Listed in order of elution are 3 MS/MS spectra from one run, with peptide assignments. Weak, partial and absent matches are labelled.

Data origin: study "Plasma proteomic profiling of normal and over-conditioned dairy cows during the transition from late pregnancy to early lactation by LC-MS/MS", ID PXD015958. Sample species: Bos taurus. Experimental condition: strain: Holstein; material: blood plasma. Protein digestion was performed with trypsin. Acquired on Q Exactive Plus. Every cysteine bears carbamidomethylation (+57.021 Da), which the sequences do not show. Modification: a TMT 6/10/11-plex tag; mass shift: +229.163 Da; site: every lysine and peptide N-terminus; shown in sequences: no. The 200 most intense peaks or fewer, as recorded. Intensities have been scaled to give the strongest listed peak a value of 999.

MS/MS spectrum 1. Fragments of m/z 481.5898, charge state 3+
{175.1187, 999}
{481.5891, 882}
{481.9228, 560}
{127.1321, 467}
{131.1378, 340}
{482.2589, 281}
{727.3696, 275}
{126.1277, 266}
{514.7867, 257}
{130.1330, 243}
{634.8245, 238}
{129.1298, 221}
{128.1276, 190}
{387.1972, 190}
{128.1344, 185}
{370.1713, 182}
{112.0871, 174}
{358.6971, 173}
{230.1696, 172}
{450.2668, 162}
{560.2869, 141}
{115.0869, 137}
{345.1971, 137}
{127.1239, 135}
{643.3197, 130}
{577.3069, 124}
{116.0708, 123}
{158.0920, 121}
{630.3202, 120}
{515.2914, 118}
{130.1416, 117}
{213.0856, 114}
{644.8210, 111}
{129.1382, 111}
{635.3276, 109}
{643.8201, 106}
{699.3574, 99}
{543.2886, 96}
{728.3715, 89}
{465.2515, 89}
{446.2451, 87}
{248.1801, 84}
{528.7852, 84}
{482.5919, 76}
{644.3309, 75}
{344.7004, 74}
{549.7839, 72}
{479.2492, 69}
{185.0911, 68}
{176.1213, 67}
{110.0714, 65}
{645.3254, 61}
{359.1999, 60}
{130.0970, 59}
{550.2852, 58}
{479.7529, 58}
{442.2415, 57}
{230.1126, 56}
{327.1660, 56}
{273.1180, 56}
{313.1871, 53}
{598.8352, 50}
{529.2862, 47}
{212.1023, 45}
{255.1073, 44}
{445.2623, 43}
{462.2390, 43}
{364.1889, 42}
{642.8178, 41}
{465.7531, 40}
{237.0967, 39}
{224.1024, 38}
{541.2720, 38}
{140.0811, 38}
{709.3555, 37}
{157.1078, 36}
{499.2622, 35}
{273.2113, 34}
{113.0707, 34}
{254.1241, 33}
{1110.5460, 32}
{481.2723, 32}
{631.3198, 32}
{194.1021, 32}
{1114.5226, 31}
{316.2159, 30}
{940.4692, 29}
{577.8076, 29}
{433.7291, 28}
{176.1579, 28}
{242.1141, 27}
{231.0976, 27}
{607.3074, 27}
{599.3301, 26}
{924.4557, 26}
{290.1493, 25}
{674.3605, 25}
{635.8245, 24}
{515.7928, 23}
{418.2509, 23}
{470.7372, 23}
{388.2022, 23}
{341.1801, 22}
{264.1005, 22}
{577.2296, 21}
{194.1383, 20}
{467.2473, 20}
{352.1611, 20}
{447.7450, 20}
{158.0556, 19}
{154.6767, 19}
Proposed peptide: DGEPVPGDRGGR selected as M+2 (long shot, 30%)
Annotation: 112.0871 (Imm-R-NH3), 126.1277 (reporter ion), 127.1239 (reporter ion), 127.1321 (reporter ion), 128.1276 (reporter ion), 128.1344 (reporter ion), 129.1298 (reporter ion), 129.1382 (reporter ion), 130.1330 (reporter ion), 130.1416 (reporter ion), 131.1378 (reporter ion), 157.1078 (y1-H2O), 158.0920 (y1-NH3), 175.1187 (y1), 176.1213 (y1 13C), 230.1696 (cleaved tag), 345.1971 (b1), 445.2623 (y4), 560.2869 (y5)

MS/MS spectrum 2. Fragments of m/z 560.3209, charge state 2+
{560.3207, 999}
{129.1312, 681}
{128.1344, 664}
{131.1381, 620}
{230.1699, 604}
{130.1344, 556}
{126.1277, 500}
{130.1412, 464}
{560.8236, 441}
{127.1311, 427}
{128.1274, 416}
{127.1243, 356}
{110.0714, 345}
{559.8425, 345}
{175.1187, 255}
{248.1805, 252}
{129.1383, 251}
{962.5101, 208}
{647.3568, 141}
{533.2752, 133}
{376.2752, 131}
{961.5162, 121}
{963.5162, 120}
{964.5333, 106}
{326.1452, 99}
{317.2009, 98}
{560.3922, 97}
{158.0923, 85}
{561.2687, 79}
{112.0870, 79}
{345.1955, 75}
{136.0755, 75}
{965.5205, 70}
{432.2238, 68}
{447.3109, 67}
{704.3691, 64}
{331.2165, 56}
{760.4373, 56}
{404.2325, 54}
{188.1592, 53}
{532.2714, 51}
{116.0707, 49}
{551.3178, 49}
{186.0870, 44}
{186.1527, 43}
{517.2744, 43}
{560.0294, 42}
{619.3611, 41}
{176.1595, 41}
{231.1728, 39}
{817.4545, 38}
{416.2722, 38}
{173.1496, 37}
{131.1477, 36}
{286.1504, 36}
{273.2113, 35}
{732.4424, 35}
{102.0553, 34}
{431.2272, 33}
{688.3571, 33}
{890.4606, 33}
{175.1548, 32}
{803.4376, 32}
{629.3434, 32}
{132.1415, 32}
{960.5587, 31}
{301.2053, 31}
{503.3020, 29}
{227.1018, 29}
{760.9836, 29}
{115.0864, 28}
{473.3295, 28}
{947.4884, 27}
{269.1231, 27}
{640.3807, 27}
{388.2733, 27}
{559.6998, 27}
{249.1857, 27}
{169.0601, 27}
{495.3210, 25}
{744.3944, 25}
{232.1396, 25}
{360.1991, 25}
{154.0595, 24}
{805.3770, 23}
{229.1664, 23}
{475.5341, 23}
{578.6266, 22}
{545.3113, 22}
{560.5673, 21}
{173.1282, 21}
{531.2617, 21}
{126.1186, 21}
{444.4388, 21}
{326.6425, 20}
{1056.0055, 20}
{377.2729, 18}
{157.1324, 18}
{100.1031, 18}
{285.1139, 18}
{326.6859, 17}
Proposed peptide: SVSGSLGQR (near certain, 99%)
Annotation: 112.0870 (Imm-R-NH3), 126.1186 (reporter ion), 126.1277 (reporter ion), 127.1243 (reporter ion), 127.1311 (reporter ion), 128.1274 (reporter ion), 128.1344 (reporter ion), 129.1312 (reporter ion), 129.1383 (reporter ion), 130.1344 (reporter ion), 130.1412 (reporter ion), 131.1381 (reporter ion), 131.1477 (reporter ion), 132.1415 (reporter ion 13C), 158.0923 (y1-NH3), 175.1187 (y1), 230.1699 (cleaved tag), 231.1728 (cleaved tag 13C), 286.1504 (y2-NH3), 317.2009 (b1), 360.1991 (y3), 388.2733 (a2), 416.2722 (b2), 503.3020 (b3), 551.3178 (parent-H2O^2), 560.3207 (parent^2), 560.8236 (parent^2 13C), 619.3611 (a5), 629.3434 (b5-H2O), 647.3568 (b5), 704.3691 (y7), 732.4424 (a6), 760.4373 (b6), 803.4376 (y8), 817.4545 (b7)

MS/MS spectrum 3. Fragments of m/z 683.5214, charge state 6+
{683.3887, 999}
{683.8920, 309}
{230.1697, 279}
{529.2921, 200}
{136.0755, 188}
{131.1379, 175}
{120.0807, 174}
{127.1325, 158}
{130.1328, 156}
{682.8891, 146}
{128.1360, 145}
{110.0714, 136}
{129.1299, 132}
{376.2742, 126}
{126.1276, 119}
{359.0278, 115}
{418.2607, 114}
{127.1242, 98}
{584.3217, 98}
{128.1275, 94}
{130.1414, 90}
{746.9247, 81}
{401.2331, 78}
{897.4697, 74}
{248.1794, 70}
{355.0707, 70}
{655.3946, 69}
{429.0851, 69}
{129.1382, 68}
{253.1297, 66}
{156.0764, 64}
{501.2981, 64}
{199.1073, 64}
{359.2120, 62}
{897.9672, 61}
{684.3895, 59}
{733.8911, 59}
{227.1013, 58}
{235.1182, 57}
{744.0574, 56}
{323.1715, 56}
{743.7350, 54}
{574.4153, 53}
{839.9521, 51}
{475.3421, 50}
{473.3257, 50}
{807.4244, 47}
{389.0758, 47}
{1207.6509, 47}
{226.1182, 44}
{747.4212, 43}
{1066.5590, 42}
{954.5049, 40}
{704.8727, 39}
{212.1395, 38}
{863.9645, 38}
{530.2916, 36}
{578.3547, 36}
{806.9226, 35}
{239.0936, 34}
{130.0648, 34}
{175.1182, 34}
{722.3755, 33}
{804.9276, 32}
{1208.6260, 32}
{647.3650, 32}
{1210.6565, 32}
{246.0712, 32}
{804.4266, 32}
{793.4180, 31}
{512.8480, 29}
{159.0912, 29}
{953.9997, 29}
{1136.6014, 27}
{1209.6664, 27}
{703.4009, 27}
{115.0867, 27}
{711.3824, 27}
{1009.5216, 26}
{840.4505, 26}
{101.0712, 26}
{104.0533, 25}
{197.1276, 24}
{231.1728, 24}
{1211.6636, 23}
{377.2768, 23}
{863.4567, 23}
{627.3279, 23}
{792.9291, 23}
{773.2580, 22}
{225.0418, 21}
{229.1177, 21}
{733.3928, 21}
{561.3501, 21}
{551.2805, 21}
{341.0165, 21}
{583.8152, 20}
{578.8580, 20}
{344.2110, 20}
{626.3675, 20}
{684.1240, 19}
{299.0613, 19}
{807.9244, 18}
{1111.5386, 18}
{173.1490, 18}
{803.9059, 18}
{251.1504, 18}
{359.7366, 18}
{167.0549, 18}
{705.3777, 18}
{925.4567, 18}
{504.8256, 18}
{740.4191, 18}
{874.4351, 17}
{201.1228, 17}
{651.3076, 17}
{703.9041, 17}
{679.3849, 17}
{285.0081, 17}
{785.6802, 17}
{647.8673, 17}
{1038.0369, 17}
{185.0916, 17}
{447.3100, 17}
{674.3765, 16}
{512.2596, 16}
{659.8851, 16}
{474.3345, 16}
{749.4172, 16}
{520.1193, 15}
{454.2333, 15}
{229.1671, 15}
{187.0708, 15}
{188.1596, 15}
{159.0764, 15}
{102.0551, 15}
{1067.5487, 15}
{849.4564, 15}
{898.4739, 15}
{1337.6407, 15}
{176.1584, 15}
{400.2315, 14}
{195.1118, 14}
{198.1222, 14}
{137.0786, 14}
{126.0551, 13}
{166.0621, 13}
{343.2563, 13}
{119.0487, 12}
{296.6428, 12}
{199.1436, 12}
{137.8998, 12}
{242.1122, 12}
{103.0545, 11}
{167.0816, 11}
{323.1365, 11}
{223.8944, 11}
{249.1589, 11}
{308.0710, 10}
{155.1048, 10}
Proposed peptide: NGQPESEDKYGTTPPQLDADSSYFLYSKLR selected as M+2 (near certain, 98%)
Annotation: 101.0712 (Imm-Q), 102.0551 (Imm-E), 120.0807 (Imm-F), 126.1276 (reporter ion), 127.1242 (reporter ion), 127.1325 (reporter ion), 128.1275 (reporter ion), 128.1360 (reporter ion), 129.1299 (reporter ion), 129.1382 (reporter ion), 130.1328 (reporter ion), 130.1414 (reporter ion), 131.1379 (reporter ion), 136.0755 (Imm-Y), 137.0786 (Imm-Y 13C), 175.1182 (y1), 230.1697 (cleaved tag), 231.1728 (cleaved tag 13C), 323.1715 (internal PPQ), 344.2110 (b1), 401.2331 (b2), 501.2981 (a3), 504.8256 (y6^2), 512.2596 (b3-NH3), 529.2921 (b3), 530.2916 (b3 13C), 551.2805 (internal PPQLD), 578.3547 (y7^2), 578.8580 (y7^2 13C), 659.8851 (y8^2), 703.4009 (y9^2), 703.9041 (y9^2 13C), 711.3824 (y16^3), 722.3755 (b9^2), 743.7350 (y17^3), 746.9247 (y10^2), 747.4212 (y10^2 13C), 803.9059 (b10^2), 804.4266 (y11^2), 804.9276 (y11^2 13C), 839.9521 (y12^2), 840.4505 (y12^2 13C), 874.4351 (b12-NH3^2), 897.4697 (y13^2), 897.9672 (y13^2 13C), 898.4739 (y13^2 13C2), 953.9997 (y14^2), 954.5049 (y14^2 13C), 1009.5216 (y15-NH3^2), 1066.5590 (y16^2)